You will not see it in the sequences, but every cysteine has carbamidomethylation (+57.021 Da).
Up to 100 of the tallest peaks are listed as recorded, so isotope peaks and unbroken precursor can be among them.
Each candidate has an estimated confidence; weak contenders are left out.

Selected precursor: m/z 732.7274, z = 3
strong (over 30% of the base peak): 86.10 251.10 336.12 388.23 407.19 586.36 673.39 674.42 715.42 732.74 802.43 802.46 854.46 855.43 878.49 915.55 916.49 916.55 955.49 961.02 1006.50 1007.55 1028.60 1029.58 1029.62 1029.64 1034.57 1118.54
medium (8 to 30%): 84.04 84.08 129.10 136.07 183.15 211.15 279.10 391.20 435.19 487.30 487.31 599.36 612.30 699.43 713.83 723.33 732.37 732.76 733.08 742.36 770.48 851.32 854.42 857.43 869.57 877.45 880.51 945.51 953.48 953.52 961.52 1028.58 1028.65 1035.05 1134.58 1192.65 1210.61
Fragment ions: 388.23 -> y4, 487.30 -> y5 +V, 586.36 -> y6 +V, 770.48 -> y8 +AI, 869.57 -> y9 +V, 599.36 -> y12^2+ +NTL, 961.02 -> y18^2+, 391.20 -> b3 +KFD, 855.43 -> b15^2+, 84.08 -> immonium K-NH3, 86.10 -> immonium L/I, 136.07 -> immonium Y, 961.52 -> y18^2+ isotope
Candidates, best first:
* KFDSSYDRNTLVAIVVGVGR (0.90)
Mass error: -4.3 ppm; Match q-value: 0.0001; Protein match: Peptidyl-prolyl cis-trans isomerase FKBP10 (FKBP10, Q96AY3); Species: Homo sapiens; Precursor neutral mass: 2195.160 Da

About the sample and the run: The sample was prepared from Homo sapiens. Deep one-shot shotgun proteome profiling of an adult human dermal fibroblast cell line using a two-meter monolithic silica C18 capillary column without prefractionation. Triplicate measurements were merged to build a customised protein database for a project on iPS cells. The digest was prepared with trypsin. Analysis was carried out on TripleTOF 5600.